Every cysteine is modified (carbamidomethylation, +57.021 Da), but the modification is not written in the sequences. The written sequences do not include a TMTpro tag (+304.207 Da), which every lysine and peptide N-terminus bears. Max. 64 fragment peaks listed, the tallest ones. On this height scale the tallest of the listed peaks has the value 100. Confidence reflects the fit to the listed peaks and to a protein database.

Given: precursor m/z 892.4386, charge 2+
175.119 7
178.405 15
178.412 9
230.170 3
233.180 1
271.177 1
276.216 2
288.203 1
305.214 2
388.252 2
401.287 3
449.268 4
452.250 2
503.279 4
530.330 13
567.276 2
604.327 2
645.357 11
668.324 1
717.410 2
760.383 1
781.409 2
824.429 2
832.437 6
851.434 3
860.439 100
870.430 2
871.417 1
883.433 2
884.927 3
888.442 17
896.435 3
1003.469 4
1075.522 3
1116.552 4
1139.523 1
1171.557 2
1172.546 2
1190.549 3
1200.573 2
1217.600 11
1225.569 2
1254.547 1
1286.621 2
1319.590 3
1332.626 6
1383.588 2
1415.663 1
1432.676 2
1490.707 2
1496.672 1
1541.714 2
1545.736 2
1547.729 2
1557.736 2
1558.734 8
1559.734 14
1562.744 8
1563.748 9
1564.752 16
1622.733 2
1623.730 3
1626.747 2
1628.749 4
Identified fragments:
* 175.12 = y1
* 288.20 = y2
* 401.29 = y3
* 530.33 = y4
* 645.36 = y5
* 760.38 = y6
* 888.44 = y7
* 1003.47 = y8
* 1116.55 = y9
* 1217.60 = y10
* 1332.63 = y11
* 452.25 = b1
* 567.28 = b2
* 668.32 = b3
* 781.41 = b4
* 896.44 = b5
* 1139.52 = b7
* 1254.55 = b8
* 1383.59 = b9
* 1496.67 = b10
* 271.18 = y2-NH3
* 870.43 = y7-H2O
* 871.42 = y7-NH3
* 1200.57 = y10-NH3
* 503.28 = b2-CH4SO
* 604.33 = b3-CH4SO
* 717.41 = b4-CH4SO
* 832.44 = b5-CH4SO
* 1075.52 = b7-CH4SO
* 1190.55 = b8-CH4SO
* 1319.59 = b9-CH4SO
* 1432.68 = b10-CH4SO
* 860.44 = precursor-CH4SO^2
* 883.43 = precursor-H2O^2
* 305.21 = tag ion
Shortlist:
* M(+15.99)DTIDQDDELIR (prob. 0.99)
Modifications: oxidation on M1 | Molecular formula: C67[13C]7H123N17[15N]2O29S | Monoisotopic mass: 1782.8630 Da | Precursor mass error: -0.2 ppm | Intensity explained: 64% | Bond coverage: 11 of 11 | From protein: Ubiquitin carboxyl-terminal hydrolase 9X (USP9X, Q93008) | Organism: Homo sapiens | Neutral mass: 1782.863 Da

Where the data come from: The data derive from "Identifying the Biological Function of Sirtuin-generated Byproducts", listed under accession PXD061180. Species of origin: Homo sapiens. Sample details: strain: HCT116; material: cell lysate; extract: soluble fraction after 48-58 °C heat gradient; multiplexed treatments: water control, O-acetyl-ADP-ribose, ADP-ribose, nicotinamide, NAD, AMP (1 mM each). The enzyme used for digestion was trypsin. For these measurements the instrument was Orbitrap Fusion Lumos and fragmentation was done by HCD.